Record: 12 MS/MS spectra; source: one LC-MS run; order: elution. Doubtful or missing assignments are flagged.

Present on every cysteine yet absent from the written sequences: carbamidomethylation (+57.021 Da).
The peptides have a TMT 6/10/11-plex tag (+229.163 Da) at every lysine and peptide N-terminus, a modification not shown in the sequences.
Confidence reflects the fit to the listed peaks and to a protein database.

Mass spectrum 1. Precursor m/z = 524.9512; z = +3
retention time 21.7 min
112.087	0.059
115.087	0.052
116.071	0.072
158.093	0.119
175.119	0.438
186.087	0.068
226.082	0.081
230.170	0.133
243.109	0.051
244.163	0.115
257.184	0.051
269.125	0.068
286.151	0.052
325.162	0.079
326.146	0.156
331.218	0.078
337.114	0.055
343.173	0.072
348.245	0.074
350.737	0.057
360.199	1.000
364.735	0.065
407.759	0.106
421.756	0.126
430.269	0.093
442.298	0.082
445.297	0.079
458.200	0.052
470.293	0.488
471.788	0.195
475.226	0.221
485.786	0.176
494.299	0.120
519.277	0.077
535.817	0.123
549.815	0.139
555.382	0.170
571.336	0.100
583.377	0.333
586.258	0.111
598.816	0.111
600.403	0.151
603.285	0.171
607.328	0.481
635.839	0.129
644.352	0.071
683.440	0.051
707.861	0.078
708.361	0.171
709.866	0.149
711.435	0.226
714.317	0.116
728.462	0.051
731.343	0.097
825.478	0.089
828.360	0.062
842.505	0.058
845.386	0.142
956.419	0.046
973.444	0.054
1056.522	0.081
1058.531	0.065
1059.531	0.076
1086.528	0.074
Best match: TRLQNQQN(deam)GQR
P(correct): 0.99
Interpreted peaks: y1 = 175.119 | y3 = 360.199 | y4 = 475.226 | y5 = 603.285 | y6 = 731.343 | y7 = 845.386 | y8 = 973.444 | y9 = 1086.528 | b1 = 331.218 | b2 2+ = 244.163 | b3 = 600.403 | b4 = 728.462 | b4 2+ = 364.735 | b5 = 842.505 | b5 2+ = 421.756 | b6 2+ = 485.786 | b7 2+ = 549.815 | b8 2+ = 607.328 | b9 2+ = 635.839 | y1-NH3 = 158.093 | y2-NH3 = 286.151 | y3-NH3 = 343.173 | y4-NH3 = 458.200 | y5-NH3 = 586.258 | y6-NH3 = 714.317 | y7-NH3 = 828.360 | y8-NH3 = 956.419 | b2-NH3 = 470.293 | b3-NH3 = 583.377 | b4-NH3 = 711.435 | b5-NH3 = 825.478 | b8-NH3 2+ = 598.816 | precursor-NH3 3+ = 519.277 | int(GQ) = 186.087 | int(QN) = 243.109 | Imm-R-NH3 = 112.087 | cleaved tag = 230.170

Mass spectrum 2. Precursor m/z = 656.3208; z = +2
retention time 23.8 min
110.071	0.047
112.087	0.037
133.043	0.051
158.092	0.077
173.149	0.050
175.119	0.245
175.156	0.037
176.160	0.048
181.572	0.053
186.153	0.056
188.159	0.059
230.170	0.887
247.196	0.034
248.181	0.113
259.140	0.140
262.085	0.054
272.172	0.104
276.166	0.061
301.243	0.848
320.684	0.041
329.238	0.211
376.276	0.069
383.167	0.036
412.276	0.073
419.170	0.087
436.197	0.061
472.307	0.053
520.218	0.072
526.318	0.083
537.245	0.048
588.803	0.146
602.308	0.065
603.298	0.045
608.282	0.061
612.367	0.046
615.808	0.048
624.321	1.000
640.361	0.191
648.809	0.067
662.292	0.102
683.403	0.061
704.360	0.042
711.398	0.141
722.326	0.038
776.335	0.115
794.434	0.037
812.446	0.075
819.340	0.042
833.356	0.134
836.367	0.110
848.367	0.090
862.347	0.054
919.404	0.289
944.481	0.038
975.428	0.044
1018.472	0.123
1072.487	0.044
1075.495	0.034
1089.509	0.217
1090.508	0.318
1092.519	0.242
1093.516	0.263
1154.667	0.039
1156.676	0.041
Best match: VM(ox)NNATCTR
P(correct): 0.99
Interpreted peaks: y1 = 175.119 | y2 = 276.166 | y3 = 436.197 | y4 = 537.245 | y5 = 608.282 | y6 = 722.326 | y7 = 836.367 | b1 = 329.238 | b4 = 704.360 | y1-NH3 = 158.092 | y2-NH3 = 259.140 | y3-NH3 = 419.170 | y4-NH3 = 520.218 | y7-NH3 = 819.340 | y8-CH4SO = 919.404 | b2-CH4SO = 412.276 | b3-CH4SO = 526.318 | b4-CH4SO = 640.361 | b5-CH4SO = 711.398 | b6-CH4SO = 812.446 | b7-H2O = 1018.472 | a1 = 301.243 | precursor-CH4SO 2+ = 624.321 | Imm-R-NH3 = 112.087 | Imm-C(cam) = 133.043 | cleaved tag = 230.170

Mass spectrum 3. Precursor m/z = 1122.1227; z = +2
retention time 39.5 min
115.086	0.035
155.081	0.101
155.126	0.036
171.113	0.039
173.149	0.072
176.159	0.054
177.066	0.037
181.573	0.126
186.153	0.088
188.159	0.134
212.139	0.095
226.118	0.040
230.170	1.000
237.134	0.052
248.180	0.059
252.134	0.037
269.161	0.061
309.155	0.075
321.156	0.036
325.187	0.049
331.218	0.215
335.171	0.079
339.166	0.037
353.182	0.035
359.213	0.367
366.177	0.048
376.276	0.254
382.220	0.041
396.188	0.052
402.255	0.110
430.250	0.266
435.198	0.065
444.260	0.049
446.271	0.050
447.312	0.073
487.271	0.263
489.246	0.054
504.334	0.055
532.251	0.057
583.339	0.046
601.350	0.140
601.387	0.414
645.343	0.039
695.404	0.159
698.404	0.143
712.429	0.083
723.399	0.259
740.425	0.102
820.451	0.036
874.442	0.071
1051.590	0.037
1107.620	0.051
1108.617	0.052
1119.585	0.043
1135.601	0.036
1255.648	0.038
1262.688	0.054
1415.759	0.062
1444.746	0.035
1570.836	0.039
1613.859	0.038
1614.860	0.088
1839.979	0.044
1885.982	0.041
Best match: EAGPRPPGSGPGPGPTPGAK as its M+1 isotope
P(correct): 0.99
Interpreted peaks: y1 = 376.276 | y2 = 447.312 | y3 = 504.334 | y4 = 601.387 | b1 = 359.213 | b2 = 430.250 | b3 = 487.271 | b5 = 740.425 | b10 = 1135.601 | b12 2+ = 645.343 | b5-NH3 = 723.399 | b6-NH3 = 820.451 | a1 = 331.218 | a2 = 402.255 | a5 = 712.429 | int(AGP) = 226.118 | int(PPG) = 252.134 | int(GPGP) = 309.155 | int(PPGS) = 339.166 | int(PGPT) = 353.182 | int(AGPR) = 382.220 | int(PPGSG) = 396.188 | cleaved tag = 230.170

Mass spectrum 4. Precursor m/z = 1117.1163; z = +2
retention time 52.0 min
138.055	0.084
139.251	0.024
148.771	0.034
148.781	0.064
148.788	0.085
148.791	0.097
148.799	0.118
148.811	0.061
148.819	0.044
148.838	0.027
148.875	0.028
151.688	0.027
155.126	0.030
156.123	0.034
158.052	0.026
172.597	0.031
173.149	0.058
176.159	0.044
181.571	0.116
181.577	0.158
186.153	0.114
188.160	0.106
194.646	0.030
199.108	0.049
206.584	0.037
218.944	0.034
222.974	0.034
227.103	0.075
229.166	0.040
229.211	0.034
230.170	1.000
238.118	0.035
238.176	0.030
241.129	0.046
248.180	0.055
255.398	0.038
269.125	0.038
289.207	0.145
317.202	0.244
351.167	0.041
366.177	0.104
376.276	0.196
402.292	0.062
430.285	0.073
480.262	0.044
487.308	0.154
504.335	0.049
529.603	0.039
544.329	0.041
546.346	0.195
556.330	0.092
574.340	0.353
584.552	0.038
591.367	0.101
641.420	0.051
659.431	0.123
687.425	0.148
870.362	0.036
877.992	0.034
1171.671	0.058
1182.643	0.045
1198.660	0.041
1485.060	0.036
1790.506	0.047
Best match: SIGSLPEREPSASTSQK as its M+1 isotope
P(correct): 0.99
Interpreted peaks: y1 = 376.276 | y2 = 504.335 | y3 = 591.367 | b1 = 317.202 | b2 = 430.285 | b3 = 487.308 | b4 = 574.340 | b5 = 687.425 | b9 = 1198.660 | b4-H2O = 556.330 | a1 = 289.207 | a2 = 402.292 | a4 = 546.346 | a5 = 659.431 | cleaved tag = 230.170

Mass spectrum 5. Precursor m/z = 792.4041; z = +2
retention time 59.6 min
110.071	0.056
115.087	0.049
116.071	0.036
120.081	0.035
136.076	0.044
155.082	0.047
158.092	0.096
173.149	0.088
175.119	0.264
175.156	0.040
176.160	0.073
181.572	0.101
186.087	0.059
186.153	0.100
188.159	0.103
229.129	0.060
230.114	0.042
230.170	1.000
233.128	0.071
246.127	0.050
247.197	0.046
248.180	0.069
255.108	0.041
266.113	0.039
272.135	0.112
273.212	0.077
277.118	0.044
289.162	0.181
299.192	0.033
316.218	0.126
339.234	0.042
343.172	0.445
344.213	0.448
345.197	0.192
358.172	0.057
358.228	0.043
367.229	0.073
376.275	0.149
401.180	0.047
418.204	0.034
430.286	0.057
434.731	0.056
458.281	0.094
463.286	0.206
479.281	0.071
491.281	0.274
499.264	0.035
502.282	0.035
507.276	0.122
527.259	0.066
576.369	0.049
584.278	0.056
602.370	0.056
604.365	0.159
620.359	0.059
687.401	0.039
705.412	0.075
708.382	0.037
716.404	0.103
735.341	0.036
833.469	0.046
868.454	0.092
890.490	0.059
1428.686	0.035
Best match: NFITQGP(ox)YENR
P(correct): 0.75
Other candidates: something else [0.25]
Interpreted peaks: y1 = 175.119 | y2 = 289.162 | y3 = 418.204 | b1 = 344.213 | b2 = 491.281 | b3 = 604.365 | b4 = 705.412 | b5 = 833.469 | b6 = 890.490 | y1-NH3 = 158.092 | y2-NH3 = 272.135 | y3-NH3 = 401.180 | b4-H2O = 687.401 | a1 = 316.218 | a2 = 463.286 | a3 = 576.369 | Imm-F = 120.081 | Imm-Y = 136.076 | cleaved tag = 230.170

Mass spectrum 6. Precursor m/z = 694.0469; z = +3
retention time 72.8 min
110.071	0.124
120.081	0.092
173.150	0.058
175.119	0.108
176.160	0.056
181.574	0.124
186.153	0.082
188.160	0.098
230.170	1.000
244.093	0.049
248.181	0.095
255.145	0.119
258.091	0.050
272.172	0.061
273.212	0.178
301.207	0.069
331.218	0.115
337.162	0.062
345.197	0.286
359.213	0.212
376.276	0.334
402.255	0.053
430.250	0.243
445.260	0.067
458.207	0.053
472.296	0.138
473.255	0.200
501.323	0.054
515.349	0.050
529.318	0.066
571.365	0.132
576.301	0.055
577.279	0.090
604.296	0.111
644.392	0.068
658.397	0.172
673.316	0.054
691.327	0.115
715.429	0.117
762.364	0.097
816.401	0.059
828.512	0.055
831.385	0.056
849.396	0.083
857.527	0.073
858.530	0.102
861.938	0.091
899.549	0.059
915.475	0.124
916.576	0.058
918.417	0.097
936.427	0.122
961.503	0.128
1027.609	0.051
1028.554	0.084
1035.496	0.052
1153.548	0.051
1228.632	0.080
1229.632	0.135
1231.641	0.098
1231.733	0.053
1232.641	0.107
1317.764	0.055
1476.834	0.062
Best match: DQMSASSVQALAERK as its M+1 isotope
P(correct): 0.99
Interpreted peaks: y1 = 376.276 | y6 = 916.576 | y10 = 1317.764 | b1 = 345.197 | b2 = 473.255 | b3 = 604.296 | b4 = 691.327 | b5 = 762.364 | b6 = 849.396 | b7 = 936.427 | b8 = 1035.496 | y2-NH3 = 515.349 | y3-NH3 = 644.392 | y4-NH3 = 715.429 | y5-NH3 = 828.512 | y6-NH3 = 899.549 | y7-NH3 = 1027.609 | b4-H2O = 673.316 | b6-H2O = 831.385 | b7-H2O = 918.417 | a2 = 445.260 | a3 = 576.301 | cleaved tag = 230.170

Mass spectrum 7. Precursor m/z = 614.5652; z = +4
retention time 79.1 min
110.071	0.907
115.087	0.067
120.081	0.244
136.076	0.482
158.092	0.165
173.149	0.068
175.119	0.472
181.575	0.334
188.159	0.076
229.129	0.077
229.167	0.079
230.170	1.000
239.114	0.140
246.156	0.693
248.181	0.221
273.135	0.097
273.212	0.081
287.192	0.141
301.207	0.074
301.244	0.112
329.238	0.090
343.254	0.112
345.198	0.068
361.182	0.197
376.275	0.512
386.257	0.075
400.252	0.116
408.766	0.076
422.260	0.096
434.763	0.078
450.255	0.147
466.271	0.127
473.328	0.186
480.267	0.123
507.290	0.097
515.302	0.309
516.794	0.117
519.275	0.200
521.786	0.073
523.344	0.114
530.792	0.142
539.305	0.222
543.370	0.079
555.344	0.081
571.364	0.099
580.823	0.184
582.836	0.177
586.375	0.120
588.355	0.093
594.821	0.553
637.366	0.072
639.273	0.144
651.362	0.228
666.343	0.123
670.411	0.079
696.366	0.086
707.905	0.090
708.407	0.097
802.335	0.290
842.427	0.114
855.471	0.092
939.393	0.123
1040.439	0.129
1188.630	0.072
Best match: RSVIGGCTQLLTHYYDDAR as its M+1 isotope
P(correct): 0.99
Interpreted peaks: y1 = 175.119 | y2 = 246.156 | y3 = 361.182 | y5 = 639.273 | y6 = 802.335 | y7 = 939.393 | y8 = 1040.439 | b6 2+ = 400.252 | b7 2+ = 480.267 | b8 2+ = 530.792 | b9 = 1188.630 | b9 2+ = 594.821 | b10 2+ = 651.362 | b11 2+ = 707.905 | y1-NH3 = 158.092 | y2-NH3 = 229.129 | b3-NH3 = 555.344 | b8-H2O 2+ = 521.786 | int(TH) = 239.114 | Imm-H = 110.071 | Imm-Y = 136.076 | cleaved tag = 230.170 | b11 2+ M+1 = 708.407

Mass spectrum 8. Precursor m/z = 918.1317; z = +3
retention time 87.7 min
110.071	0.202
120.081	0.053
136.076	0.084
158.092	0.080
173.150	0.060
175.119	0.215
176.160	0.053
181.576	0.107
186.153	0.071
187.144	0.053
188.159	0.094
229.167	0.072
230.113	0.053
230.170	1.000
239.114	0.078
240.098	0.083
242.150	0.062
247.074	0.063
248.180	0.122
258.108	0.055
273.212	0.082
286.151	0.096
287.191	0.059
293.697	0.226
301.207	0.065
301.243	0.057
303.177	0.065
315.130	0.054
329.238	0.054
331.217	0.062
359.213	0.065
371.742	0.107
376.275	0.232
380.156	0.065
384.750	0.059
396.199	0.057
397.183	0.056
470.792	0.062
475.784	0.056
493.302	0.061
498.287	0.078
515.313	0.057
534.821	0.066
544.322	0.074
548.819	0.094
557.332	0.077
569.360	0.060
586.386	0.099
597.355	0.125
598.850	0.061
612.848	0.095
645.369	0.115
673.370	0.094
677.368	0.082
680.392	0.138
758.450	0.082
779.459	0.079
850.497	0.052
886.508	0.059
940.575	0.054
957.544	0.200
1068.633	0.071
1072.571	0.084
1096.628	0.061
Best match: ERVMVATQQEMM(ox)DAQLTLQQR as its M+1 isotope
P(correct): 0.40
Other candidates: ERVMVATQQEM(ox)MDAQLTLQQR as its M+1 isotope [0.40]; ERVM(ox)VATQQEMMDAQLTLQQR as its M+1 isotope [0.20]
Interpreted peaks (best match): y1 = 175.119 | y2 = 303.177 | y4 = 544.322 | y5 = 645.369 | y6 = 758.450 | y7 = 886.508 | y8 = 957.544 | y9 = 1072.571 | b1 = 359.213 | b2 = 515.313 | y1-NH3 = 158.092 | y2-NH3 = 286.151 | b2-NH3 = 498.287 | b3-NH3 = 597.355 | a1 = 331.217 | a3 = 586.386 | int(DAQ) = 315.130 | cleaved tag = 230.170

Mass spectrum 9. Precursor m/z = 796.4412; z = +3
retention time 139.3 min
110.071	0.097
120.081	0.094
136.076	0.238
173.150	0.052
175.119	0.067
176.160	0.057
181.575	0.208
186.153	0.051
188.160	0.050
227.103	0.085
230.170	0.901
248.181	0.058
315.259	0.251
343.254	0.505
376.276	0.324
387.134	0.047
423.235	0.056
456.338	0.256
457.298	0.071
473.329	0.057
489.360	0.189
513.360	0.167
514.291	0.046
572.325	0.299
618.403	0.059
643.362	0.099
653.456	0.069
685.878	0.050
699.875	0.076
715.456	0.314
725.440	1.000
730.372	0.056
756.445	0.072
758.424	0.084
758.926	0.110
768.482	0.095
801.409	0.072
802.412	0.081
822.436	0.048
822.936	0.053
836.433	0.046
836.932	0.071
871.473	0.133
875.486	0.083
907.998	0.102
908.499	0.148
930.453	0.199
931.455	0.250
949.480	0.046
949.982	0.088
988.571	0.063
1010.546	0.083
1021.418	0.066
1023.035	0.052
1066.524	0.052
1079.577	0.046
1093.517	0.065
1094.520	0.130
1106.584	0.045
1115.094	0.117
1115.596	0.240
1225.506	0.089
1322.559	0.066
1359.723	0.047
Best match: LNDALDRLEELCPELK as its M+1 isotope
P(correct): 0.99
Interpreted peaks: y1 = 376.276 | y2 = 489.360 | y3 = 618.403 | y4 = 715.456 | y5 = 875.486 | y6 = 988.571 | y10 2+ = 758.424 | y13 2+ = 907.998 | b1 = 343.254 | b2 = 457.298 | b3 = 572.325 | b4 = 643.362 | b5 = 756.445 | b6 = 871.473 | b7 2+ = 514.291 | b10 2+ = 699.875 | b12 2+ = 836.433 | b14 2+ = 949.480 | b7-NH3 = 1010.546 | a1 = 315.259 | int(CPE) = 387.134 | cleaved tag = 230.170 | y10 2+ M+1 = 758.926 | b12 2+ M+1 = 836.932 | y13 2+ M+1 = 908.499 | b14 2+ M+1 = 949.982

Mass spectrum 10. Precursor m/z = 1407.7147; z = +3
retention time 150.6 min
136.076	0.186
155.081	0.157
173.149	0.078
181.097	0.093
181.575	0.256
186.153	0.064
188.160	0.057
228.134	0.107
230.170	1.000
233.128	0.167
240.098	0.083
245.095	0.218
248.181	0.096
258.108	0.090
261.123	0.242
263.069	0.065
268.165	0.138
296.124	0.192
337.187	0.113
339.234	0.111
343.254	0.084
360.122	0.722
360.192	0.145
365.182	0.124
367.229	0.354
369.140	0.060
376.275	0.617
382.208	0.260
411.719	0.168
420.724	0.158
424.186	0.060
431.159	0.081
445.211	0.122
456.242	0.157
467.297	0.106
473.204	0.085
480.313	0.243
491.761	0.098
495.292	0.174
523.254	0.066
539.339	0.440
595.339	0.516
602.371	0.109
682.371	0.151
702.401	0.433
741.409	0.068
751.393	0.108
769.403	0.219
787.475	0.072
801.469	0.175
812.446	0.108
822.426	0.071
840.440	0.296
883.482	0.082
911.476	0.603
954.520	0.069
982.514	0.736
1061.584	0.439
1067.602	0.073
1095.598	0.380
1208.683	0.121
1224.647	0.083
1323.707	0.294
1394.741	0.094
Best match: HLDSSAAAIIDAPM(ox)DIPGLNLSQQEYYPYVYYK as its M+1 isotope
P(correct): 0.65
Other candidates: HLDSSAAAIIDAPMDIP(ox)GLNLSQQEYYPYVYYK as its M+1 isotope [0.30]
Interpreted peaks (best match): y1 = 376.275 | y2 = 539.339 | y3 = 702.401 | y4 = 801.469 | y6 = 1061.584 | y7 = 1224.647 | b1 = 367.229 | b2 = 480.313 | b3 = 595.339 | b4 = 682.371 | b5 = 769.403 | b6 = 840.440 | b6 2+ = 420.724 | b7 = 911.476 | b7 2+ = 456.242 | b8 = 982.514 | b8 2+ = 491.761 | b9 = 1095.598 | b10 = 1208.683 | b11 = 1323.707 | b12 = 1394.741 | b5-H2O = 751.393 | b6-H2O = 822.426 | b6-H2O 2+ = 411.719 | a1 = 339.234 | a5 = 741.409 | a6 = 812.446 | a7 = 883.482 | a8 = 954.520 | a9 = 1067.602 | int(PG) = 155.081 | int(LN) = 228.134 | int(YP-CO) = 233.128 | int(QE-H2O) = 240.098 | int(PM(ox)) = 245.095 | int(QE) = 258.108 | int(YP) = 261.123 | int(M(ox)D) = 263.069 | int(IPG) = 268.165 | int(PM(ox)D) = 360.122 | int(PYV) = 360.192 | int(PGLN) = 382.208 | int(YYP) = 424.186 | int(DAPM(ox)) = 431.159 | int(PM(ox)DI) = 473.204 | int(PGLNL) = 495.292 | int(YPYV) = 523.254 | Imm-Y = 136.076 | cleaved tag = 230.170

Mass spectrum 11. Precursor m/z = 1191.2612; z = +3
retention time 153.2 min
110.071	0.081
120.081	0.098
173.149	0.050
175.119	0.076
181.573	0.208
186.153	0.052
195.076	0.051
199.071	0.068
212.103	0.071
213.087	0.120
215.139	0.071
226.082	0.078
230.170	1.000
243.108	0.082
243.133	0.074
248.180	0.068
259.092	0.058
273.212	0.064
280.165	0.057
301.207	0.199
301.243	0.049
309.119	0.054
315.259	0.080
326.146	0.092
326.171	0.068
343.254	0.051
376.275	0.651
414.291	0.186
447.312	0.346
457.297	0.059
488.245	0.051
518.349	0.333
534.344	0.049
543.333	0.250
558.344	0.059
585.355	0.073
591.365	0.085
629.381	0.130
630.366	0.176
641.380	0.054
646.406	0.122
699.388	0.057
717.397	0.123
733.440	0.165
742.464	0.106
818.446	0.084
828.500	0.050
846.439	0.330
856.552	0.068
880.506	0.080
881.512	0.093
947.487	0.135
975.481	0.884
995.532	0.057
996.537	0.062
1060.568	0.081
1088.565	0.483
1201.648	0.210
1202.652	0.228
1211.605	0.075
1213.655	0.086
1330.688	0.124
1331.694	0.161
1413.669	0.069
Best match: ALESSEELLETANQTLQASDSEDFSQAAK as its M+1 isotope
P(correct): 0.98
Interpreted peaks: y1 = 376.275 | y2 = 447.312 | y3 = 518.349 | y4 = 646.406 | y5 = 733.440 | y6 = 880.506 | y7 = 995.532 | y9 = 1211.605 | y11 = 1413.669 | b1 = 301.207 | b2 = 414.291 | b3 = 543.333 | b4 = 630.366 | b5 = 717.397 | b6 = 846.439 | b7 = 975.481 | b8 = 1088.565 | b9 = 1201.648 | b10 = 1330.688 | y4-NH3 = 629.381 | b5-H2O = 699.388 | a1 = 273.212 | a6 = 818.446 | a7 = 947.487 | a8 = 1060.568 | int(TL) = 215.139 | int(NQ) = 243.108 | int(LE) = 243.133 | int(EE) = 259.092 | Imm-F = 120.081 | cleaved tag = 230.170 | y6 M+1 = 881.512 | y7 M+1 = 996.537 | b9 M+1 = 1202.652 | b10 M+1 = 1331.694

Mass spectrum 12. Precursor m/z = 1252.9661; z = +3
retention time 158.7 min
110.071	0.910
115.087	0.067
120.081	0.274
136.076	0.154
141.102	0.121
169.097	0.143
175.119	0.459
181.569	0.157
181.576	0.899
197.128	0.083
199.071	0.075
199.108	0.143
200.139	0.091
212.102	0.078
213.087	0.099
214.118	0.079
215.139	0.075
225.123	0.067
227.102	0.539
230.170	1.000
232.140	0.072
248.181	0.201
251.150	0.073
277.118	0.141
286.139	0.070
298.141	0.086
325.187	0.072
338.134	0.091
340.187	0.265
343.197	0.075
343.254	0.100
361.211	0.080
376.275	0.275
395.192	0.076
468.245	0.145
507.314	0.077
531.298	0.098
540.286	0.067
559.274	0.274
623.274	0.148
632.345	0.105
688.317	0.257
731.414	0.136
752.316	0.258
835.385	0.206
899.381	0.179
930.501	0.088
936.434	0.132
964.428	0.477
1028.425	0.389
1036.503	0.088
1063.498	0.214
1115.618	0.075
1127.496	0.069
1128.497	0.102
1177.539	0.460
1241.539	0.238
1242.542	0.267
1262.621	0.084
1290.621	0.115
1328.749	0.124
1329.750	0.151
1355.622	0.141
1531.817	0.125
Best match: MM(ox)DEFEVNIHVPAPELQSDTIAITGLAANLDR as its M+1 isotope
P(correct): 0.85
Other candidates: something else [0.15]
Interpreted peaks: y1 = 175.119 | y9 = 930.501 | y13 = 1328.749 | b1 = 361.211 | b3 = 623.274 | b4 = 752.316 | b5 = 899.381 | b6 = 1028.425 | b7 = 1127.496 | b8 = 1241.539 | b3-CH4SO = 559.274 | b4-CH4SO = 688.317 | b5-CH4SO = 835.385 | b6-CH4SO = 964.428 | b7-CH4SO = 1063.498 | b8-CH4SO = 1177.539 | b9-CH4SO = 1290.621 | int(APE) = 298.141 | int(PEL) = 340.187 | int(AITG) = 343.197 | int(PAPE) = 395.192 | int(PELQ) = 468.245 | Imm-H = 110.071 | Imm-F = 120.081 | cleaved tag = 230.170 | b7 M+1 = 1128.497 | b8 M+1 = 1242.542 | y13 M+1 = 1329.750

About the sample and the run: Sample from Mus musculus. Hippocampus lysis, trypsin digestion, TMT 10-plex labelling, pooling, C18 cleanup, sequential TiO2/Fe-NTA phosphoenrichment (flow-through for total proteome), high-pH reversed-phase fractionation; DDA on Orbitrap Eclipse with HCD MS2 or SPS MS3. Experimental condition: strain: C57BL/6J background; material: hippocampus; time: postnatal day 20; extract: total proteome (phospho-enrichment flow-through), high-pH reversed-phase fraction; tmt mix: 5 control and 5 Ndr1/2 double knockout hippocampi; fraction: high-pH fraction 4. The digest was prepared with trypsin. Recorded with HCD fragmentation (instrument: Orbitrap Eclipse).